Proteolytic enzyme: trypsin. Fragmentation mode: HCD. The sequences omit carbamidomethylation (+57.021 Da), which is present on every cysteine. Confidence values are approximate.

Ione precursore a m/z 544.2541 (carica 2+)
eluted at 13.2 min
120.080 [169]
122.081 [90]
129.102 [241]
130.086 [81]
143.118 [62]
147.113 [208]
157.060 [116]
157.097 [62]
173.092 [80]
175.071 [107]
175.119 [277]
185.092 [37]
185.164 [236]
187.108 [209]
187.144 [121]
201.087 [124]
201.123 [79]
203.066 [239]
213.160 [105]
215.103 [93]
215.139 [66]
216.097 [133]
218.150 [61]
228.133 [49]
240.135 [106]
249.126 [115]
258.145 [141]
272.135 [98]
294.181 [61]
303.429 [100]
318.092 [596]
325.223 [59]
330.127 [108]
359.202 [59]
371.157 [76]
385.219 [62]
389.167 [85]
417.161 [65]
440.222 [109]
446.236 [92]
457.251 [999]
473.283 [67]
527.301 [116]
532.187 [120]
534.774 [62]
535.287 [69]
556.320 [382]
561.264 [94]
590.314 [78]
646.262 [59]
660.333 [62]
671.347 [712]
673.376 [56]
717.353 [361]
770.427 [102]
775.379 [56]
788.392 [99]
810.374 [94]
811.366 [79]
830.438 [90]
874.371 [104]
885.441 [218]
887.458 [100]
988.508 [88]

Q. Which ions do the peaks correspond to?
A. 175.119 is y1 +R; 457.251 is y4 +PGQ; 556.320 is y5 +V; 671.347 is y6 +D; 885.441 is y8 +DV; 203.066 is b2 +SD; 318.092 is b3 +D; 417.161 is b4 +V; 532.187 is b5 +D; 440.222 is y4-NH3; 175.071 is a2; 389.167 is a4; 187.108 is internal-DV-CO; 215.103 is internal-DV; 330.127 is internal-DDV

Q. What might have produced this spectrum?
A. SDDVDVPGQR
Match confidence: high

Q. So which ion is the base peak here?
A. The ion observed at m/z 457.251 is y4. It represents the last 4 residues (PGQR), charge 1+.

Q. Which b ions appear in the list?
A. b2, b3, b4 and b5.